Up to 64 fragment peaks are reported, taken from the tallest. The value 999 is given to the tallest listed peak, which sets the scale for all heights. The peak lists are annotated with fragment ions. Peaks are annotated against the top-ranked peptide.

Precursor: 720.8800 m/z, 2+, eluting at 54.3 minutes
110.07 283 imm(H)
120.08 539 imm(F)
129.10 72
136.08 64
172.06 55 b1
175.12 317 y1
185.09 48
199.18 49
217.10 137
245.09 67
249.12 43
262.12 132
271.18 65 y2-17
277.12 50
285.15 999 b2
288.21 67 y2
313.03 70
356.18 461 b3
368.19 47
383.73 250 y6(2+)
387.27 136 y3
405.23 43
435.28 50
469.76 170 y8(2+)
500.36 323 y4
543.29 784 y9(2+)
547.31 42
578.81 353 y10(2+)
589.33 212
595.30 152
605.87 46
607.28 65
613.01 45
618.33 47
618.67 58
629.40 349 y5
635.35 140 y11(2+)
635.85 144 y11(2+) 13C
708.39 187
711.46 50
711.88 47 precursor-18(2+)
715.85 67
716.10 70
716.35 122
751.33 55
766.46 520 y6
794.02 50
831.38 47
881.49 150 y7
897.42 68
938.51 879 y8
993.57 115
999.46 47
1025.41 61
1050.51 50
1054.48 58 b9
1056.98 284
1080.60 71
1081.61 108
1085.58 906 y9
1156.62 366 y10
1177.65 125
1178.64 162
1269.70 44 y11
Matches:
1) (+42.01)-ELAFGDHELVIR (99%)
Modified residues: acetylation on the N-terminus
Formula: C65H101N17O20
Calculated monoisotopic mass: 1439.7409 Da
Share of listed intensity explained: 72%
Bond coverage: 11 of 11
Neutral mass: 1439.745 Da

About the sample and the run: Organism: Homo sapiens. The proteins had been digested by trypsin. Fragmentation mode: HCD.